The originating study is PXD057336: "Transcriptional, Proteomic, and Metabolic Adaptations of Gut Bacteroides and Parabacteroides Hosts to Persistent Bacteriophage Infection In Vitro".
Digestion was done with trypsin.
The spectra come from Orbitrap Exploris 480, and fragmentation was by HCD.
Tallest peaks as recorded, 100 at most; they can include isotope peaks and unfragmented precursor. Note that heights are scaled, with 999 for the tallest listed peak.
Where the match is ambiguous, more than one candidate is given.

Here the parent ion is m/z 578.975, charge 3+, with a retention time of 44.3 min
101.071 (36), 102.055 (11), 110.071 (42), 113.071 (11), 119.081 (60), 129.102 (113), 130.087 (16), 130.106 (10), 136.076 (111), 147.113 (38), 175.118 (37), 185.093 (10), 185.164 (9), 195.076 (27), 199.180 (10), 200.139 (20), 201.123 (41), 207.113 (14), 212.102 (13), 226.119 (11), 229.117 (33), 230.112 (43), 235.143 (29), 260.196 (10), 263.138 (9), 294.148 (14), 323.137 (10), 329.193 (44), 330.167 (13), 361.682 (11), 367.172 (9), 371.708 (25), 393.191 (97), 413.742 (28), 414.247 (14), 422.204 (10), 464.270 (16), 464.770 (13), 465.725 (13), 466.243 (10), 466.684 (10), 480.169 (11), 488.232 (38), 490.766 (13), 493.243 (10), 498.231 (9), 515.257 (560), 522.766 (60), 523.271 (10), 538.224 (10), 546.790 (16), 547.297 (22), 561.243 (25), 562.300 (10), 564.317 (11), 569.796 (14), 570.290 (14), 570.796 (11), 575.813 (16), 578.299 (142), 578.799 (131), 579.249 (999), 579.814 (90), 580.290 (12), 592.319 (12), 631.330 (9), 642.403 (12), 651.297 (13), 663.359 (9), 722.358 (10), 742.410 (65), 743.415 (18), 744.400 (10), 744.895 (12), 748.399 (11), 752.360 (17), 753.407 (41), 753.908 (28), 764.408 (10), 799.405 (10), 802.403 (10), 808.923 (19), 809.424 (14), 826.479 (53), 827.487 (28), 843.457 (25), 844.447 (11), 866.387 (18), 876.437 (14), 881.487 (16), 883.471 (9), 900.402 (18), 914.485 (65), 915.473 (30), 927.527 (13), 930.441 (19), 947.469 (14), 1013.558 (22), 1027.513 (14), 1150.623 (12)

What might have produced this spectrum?
TQNLQHVATPQEQLK
Match probability: 99%

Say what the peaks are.
| m/z | ion |
|---|---|
| 147.113 | y1 |
| 260.196 | y2 |
| 742.410 | y6 |
| 371.708 | y6^2+ |
| 843.457 | y7 |
| 914.485 | y8 |
| 1013.558 | y9 |
| 1150.623 | y10 |
| 575.813 | y10^2+ |
| 753.407 | y13^2+ |
| 230.112 | b2 |
| 722.358 | b6 |
| 361.682 | b6^2+ |
| 129.102 | y1-H2O |
| 130.087 | y1-NH3 |
| 631.330 | y11-NH3^2+ |
| 744.400 | y13-H2O^2+ |
| 744.895 | y13-NH3^2+ |
| 808.923 | y14-NH3^2+ |
| 212.102 | b2-H2O |
| 101.071 | imm Q |
| 102.055 | imm E |
| 110.071 | imm H |
| 130.106 | y1-H2O iso1 |
| 743.415 | y6 iso1 |
| 753.908 | y13^2+ iso1 |
| 809.424 | y14-NH3^2+ iso1 |

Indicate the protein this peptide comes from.
Uncharacterized protein (DWZ32_22625, A0AB37M5C7, Bacteroides intestinalis), residues 650 to 664; it is shared, with other genes numbering 1.